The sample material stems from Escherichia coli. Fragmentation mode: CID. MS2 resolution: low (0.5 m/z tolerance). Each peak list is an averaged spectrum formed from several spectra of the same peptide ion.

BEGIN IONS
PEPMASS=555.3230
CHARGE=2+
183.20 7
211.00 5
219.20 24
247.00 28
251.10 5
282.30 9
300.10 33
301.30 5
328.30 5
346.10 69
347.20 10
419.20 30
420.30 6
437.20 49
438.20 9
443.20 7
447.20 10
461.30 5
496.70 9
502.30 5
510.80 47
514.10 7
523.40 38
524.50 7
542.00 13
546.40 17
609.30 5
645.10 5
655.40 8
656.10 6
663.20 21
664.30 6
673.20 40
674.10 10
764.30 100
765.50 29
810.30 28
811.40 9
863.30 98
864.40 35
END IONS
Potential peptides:
1. M(ox)VVTLIHPIA, high
Mods: oxidation on M1; Molecular formula: C51H88N12O13S; Bonds covered: 6 of 9; Order taken from the database: M1-V2, P8-I9
Ions assigned:
  247.00 b2
  300.10 y3
  346.10 b3
  419.20 a4 or y4-H2O
  437.20 y4
  438.20 y4 isotope
  447.20 b4
  510.80 b9++
  542.00 b5-H2O
  546.40 prec-H2O++
  655.40 b6-H2O
  663.20 y6
  664.30 y6 isotope
  673.20 b6
  674.10 b6 isotope
  764.30 y7
  810.30 b7
  811.40 b7 isotope
  863.30 y8
  864.40 y8 isotope